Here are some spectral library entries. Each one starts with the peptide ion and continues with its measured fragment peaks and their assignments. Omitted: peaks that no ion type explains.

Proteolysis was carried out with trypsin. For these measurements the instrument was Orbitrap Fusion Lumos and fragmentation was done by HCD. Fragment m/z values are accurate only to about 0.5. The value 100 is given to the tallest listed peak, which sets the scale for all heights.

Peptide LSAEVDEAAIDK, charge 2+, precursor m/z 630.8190
173.1;50 "a2"
183.1;29 "b2-H2O"
201.1;60 "b2"
245.2;6 "y2-NH3"
254.2;35 "b3-H2O"
262.2;29 "y2"
272.2;13 "b3"
357.3;6 "y3-H2O"
373.2;17 "a4"
375.3;21 "y3"
376.3;5 "y3 M+1"
383.3;6 "b4-H2O"
401.2;16 "b4"
446.3;26 "y4"
447.3;5 "y4 M+1"
472.3;7 "a5"
482.3;6 "b5-H2O"
486.3;12 "y9-H2O(2+)"
500.4;15 "b5"
501.3;4 "b5 M+1"
517.4;28 "y5"
587.3;11 "a6"
597.3;7 "b6-H2O"
615.3;15 "b6"
616.5;5 "b6 M+1"
646.4;27 "y6"
647.4;11 "y6 M+1"
761.4;91 "y7"
762.3;36 "y7 M+1"
860.5;100 "y8"
861.5;41 "y8 M+1"
886.5;4 "b9"
971.5;13 "y9-H2O or a10"
989.5;54 "y9"
990.5;26 "y9 M+1"
1060.5;86 "y10"
1061.6;44 "y10 M+1"
1129.6;9 "y11-H2O"
1147.6;69 "y11"
1148.6;46 "y11 M+1"
How sure: confident